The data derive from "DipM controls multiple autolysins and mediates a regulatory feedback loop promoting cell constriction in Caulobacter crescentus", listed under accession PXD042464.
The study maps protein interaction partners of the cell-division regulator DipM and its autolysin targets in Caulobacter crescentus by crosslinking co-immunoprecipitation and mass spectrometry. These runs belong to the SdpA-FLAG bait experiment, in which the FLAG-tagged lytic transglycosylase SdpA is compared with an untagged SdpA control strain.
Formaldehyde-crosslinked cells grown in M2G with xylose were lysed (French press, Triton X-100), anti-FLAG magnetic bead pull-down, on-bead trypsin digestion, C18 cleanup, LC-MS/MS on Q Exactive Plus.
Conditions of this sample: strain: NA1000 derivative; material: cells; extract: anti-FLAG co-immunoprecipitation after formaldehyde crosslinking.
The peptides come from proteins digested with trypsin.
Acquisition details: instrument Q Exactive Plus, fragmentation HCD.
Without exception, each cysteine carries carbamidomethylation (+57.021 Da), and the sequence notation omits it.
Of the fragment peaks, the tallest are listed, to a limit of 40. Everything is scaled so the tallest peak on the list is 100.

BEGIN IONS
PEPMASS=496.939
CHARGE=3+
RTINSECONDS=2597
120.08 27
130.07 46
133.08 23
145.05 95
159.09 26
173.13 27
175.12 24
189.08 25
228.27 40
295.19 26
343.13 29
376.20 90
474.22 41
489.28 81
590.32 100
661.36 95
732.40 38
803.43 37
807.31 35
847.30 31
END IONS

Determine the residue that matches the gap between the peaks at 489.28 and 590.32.
Taking the difference yields 101.04, in agreement with threonine (T), residue mass 101.05.

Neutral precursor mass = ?
Neutral mass = 3 × (m/z − 1.00728) = 1487.795 Da.

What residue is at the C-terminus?
Arginine, written R.

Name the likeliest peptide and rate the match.
ISDSAIVAAATLSNR
Certainty: very high, 99%
Not ruled out: n/a

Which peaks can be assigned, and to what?
y1 = 175.12, y3 = 376.20, y4 = 489.28, y5 = 590.32, y6 = 661.36, y7 = 732.40, y8 = 803.43, b5 = 474.22, a2 = 173.13

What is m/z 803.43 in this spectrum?
The peak at m/z 803.43 is y8: the last 8 residues (AAATLSNR), charge 1+.

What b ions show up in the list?
b5.

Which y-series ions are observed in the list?
y1, y3, y4, y5, y6, y7 and y8.